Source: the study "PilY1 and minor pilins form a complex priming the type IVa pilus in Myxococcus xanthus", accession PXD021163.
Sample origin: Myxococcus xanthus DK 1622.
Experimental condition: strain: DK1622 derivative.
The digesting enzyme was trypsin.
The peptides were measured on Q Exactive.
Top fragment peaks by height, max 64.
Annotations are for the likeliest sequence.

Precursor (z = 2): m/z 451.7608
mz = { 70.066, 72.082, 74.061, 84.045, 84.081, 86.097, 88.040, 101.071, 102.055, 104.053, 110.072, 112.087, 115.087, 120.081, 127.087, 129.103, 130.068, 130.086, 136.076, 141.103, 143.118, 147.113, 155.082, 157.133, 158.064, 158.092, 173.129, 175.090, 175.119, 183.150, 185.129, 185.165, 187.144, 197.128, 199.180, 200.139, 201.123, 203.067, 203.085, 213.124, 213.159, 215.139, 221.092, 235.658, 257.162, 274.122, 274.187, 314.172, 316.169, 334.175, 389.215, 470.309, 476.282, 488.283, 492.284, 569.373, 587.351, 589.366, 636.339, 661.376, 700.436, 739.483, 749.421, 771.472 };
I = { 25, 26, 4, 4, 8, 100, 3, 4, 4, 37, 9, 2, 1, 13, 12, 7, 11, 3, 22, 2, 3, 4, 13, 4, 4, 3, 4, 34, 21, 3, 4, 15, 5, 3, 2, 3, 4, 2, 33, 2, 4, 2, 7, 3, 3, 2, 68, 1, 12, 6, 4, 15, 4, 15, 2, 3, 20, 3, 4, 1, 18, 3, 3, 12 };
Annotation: 86.097 imm. L/I, 274.187 y2, 104.053 imm. M, 175.090 a2, 203.085 b2, 72.082 imm. V, 175.119 y1, 587.351 y5, 700.436 y6, 488.283 y4, 185.165 int(LV-CO), 771.472 y7, 316.169 b3, 185.129 int(AL), 157.133 int(AL-CO), 213.159 int(LV), 389.215 y3, 257.162 y2-NH3, 158.092 y1-NH3, 88.040 imm. D, 112.087 imm. R-NH3, 314.172 int(VVD)
Interpretation: MALVVDVR
Confidence: secure, 99%
Formula: C39H71N11O11S; Calculated mass: 901.5055 Da; Share of listed intensity explained: 65%; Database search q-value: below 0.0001; Protein: Nucleotide-binding protein MXAN_6564 (MXAN_6564, Q1CY37); Protein positions: 57-64; Taxon: Myxococcus xanthus; Observed mass: 901.507 Da; Order not fixed by the main ion series: none